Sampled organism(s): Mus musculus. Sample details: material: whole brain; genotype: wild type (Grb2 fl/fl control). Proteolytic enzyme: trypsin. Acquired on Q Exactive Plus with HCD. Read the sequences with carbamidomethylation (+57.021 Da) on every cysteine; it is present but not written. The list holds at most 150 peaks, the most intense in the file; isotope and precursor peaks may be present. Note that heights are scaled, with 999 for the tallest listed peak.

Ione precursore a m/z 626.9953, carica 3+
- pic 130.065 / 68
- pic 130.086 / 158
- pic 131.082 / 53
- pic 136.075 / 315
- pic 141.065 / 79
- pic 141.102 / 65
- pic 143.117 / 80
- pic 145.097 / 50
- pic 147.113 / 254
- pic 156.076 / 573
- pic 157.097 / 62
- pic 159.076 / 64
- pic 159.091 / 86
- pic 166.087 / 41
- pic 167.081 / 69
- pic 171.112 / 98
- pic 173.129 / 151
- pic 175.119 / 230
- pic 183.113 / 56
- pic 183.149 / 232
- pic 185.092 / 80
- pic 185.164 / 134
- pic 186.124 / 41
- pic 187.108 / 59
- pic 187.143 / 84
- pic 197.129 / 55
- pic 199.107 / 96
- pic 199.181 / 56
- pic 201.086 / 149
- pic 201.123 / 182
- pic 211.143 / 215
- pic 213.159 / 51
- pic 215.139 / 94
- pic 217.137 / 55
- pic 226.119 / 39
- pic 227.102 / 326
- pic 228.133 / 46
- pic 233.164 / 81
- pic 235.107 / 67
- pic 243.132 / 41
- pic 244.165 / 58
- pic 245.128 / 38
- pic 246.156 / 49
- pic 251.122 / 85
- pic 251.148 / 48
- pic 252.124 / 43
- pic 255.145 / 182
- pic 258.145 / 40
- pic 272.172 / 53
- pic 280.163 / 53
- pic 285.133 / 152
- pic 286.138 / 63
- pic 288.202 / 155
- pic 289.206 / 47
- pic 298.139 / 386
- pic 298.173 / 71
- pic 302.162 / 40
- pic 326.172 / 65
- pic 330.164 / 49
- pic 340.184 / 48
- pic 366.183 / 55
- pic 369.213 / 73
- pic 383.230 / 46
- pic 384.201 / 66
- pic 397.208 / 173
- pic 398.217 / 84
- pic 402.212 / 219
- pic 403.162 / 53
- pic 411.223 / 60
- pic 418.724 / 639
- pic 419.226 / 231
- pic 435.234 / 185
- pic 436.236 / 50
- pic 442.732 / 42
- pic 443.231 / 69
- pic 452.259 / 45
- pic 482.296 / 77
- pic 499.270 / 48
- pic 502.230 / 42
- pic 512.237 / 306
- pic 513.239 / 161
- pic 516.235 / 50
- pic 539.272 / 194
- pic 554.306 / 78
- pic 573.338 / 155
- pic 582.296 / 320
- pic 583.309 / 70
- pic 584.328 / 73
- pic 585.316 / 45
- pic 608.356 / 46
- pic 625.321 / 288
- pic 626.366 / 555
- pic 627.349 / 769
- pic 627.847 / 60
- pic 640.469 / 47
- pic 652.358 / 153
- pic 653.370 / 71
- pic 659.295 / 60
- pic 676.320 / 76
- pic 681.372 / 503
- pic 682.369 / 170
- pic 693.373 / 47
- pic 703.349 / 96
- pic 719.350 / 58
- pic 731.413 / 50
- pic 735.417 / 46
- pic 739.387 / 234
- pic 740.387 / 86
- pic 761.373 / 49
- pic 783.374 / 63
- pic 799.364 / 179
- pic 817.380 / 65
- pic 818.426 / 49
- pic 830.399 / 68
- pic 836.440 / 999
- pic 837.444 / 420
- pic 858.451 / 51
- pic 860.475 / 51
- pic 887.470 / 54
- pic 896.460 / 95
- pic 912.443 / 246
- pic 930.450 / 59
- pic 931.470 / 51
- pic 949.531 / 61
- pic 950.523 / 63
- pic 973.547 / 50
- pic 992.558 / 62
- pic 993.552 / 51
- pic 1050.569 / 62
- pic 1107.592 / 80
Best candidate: LPEAVDFGTLPSLHFVH - 99%
Formula: C89H131N21O24
Precursor error: -1.9 ppm
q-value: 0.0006
Source protein: G-rich sequence factor 1 (Grsf1, Q8C5Q4)
Neutral mass: 1877.964 Da
Termini: one end was not made by the enzyme
What each peak is:
- y7, 836.440
- y7^2, 418.724
- y1, 156.076
- int. PSLHFV, 681.372
- y7 13C, 837.444
- int. PEA, 298.139
- int. PEAVD, 512.237
- b6, 625.321
- b9-H2O, 912.443
- y6, 739.387
- a2, 183.149
- int. FGTL, 419.226
- y3, 402.212
- b2, 211.143
- y4, 539.272
- int. PSLH, 435.234
- y2, 255.145
- int. PEAV, 397.208
- int. PSLHFV 13C, 682.369
- int. PEAVD 13C, 513.239
- y5, 652.358
- y6 13C, 740.387
- int. LHF, 398.217
- y10, 1107.592
- int. GTLP, 369.213
- y3-H2O, 384.201
- int. AVD, 286.138
- y9, 1050.569
- y8, 949.531
- b4, 411.223
- b9, 930.450
- int. PSLH 13C, 436.236
- y7-H2O, 818.426
- b3, 340.184
- a4, 383.230